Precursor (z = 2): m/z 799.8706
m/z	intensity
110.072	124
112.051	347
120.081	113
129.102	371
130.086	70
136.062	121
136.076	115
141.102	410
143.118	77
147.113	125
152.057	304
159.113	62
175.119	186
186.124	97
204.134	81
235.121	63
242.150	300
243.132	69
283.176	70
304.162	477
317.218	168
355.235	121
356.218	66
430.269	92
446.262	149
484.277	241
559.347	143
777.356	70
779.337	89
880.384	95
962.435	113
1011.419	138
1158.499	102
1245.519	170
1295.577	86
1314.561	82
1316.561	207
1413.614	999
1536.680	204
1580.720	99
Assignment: [+57.0215]-KPASFMTSIC[+57.0215]DER
How sure: likely
Other contenders: K[+57.0215]PASFMTSIC[+57.0215]DER [long shot]
Too few site-determining ions to place the modification firmly.
Source protein: ATP-citrate synthase (Acly, Q91V92)
Annotated peaks, assuming the first: {"175.119": "y1", "304.162": "y2", "779.337": "y6", "880.384": "y7", "1011.419": "y8", "1158.499": "y9", "1245.519": "y10", "1316.561": "y11", "1413.614": "y12", "186.124": "b1", "283.176": "b2", "1295.577": "b11", "120.081": "immonium F"}

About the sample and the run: The sample is from Mus musculus. Sample details: strain: NOD; material: pancreatic islets. Cleavage enzyme: trypsin. What were the spectra measured on? timsTOF. Fragments with a clear isotope pattern were recalculated as singly charged ions.